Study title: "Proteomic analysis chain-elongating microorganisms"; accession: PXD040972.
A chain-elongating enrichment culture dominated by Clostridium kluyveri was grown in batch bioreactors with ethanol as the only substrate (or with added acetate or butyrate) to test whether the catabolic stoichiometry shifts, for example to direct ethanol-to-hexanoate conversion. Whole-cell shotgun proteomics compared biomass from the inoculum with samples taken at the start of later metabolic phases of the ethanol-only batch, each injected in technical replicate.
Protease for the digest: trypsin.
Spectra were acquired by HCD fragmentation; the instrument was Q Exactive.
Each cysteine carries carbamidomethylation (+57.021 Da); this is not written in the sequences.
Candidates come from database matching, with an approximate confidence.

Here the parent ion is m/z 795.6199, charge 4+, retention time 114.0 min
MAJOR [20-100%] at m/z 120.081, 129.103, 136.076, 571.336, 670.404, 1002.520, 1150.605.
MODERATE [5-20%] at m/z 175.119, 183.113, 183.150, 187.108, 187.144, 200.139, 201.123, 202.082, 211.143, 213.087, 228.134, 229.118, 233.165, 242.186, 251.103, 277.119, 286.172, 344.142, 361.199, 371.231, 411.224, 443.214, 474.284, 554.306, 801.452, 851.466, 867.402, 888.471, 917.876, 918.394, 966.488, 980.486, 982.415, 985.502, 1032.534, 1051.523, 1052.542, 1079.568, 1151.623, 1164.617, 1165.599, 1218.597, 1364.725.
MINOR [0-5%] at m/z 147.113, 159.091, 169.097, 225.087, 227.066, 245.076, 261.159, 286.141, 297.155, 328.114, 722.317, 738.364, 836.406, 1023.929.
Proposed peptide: LKEGSDKDYEDYFEDETLNSMVPIWR
Est. probability: 0.98
PTMs: none
Monoisotopic mass: 3178.4441 Da
Mass error: +2.0 ppm
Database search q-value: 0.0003
Matched peaks: 120.081 (imm F), 136.076 (imm Y), 159.091 (imm W), 175.119 (y1), 183.150 (int PI-CO), 200.139 (int LN-CO), 202.082 (int NS), 211.143 (int PI), 227.066 (int ED-H2O), 228.134 (int LN), 242.186 (b2), 245.076 (int ED), 277.119 (int FE), 286.172 (y4(2+)), 361.199 (y2), 371.231 (b3), 411.224 (b4-NH3), 474.284 (y3), 554.306 (y4-NH3), 571.336 (y4), 670.404 (y5), 722.317 (b12(2+)), 801.452 (y6), 888.471 (y7), 982.415 (b16(2+)), 985.502 (y8-NH3), 1002.520 (y8), 1023.929 (b17-H2O(2+))